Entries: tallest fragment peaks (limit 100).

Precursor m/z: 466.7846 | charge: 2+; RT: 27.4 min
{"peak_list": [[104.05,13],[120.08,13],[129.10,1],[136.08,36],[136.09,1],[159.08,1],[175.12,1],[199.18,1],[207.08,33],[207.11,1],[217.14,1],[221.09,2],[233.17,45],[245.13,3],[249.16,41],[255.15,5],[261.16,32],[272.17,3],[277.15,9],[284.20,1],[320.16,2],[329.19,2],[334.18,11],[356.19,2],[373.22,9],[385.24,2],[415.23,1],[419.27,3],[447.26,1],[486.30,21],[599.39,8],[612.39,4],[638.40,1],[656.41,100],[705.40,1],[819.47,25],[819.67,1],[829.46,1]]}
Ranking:
#1 LYGLITPR, 0.99
Chemical formula: C44H73N11O11 | Precursor mass error: +5.9 ppm | Explained intensity: 64% | Bonds covered: 7 of 7 | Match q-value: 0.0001 | From protein: RNase L inhibitor (MMP0382, Q6M089) | Protein positions: 91-98 | Taxon: Methanococcus maripaludis | Measured neutral mass: 931.555 Da | Residues the ladder does not order: none
Peak assignments: 136.08 is immonium Y, 175.12 is y1, 221.09 is int. YG, 249.16 is a2, 255.15 is y2-17, 272.17 is y2, 277.15 is b2, 284.20 is int. GLI, 334.18 is b3, 356.19 is y3-17, 373.22 is y3, 385.24 is int. GLIT, 419.27 is a4, 447.26 is b4, 486.30 is y4, 599.39 is y5, 638.40 is y6-18, 656.41 is y6, 819.47 is y7

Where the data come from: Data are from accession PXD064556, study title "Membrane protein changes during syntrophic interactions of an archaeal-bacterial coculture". The study's record names Nitratidesulfovibrio vulgaris str. Hildenborough and Methanococcus maripaludis S2. Digested with trypsin. Recorded with HCD fragmentation (instrument: Orbitrap Exploris 480).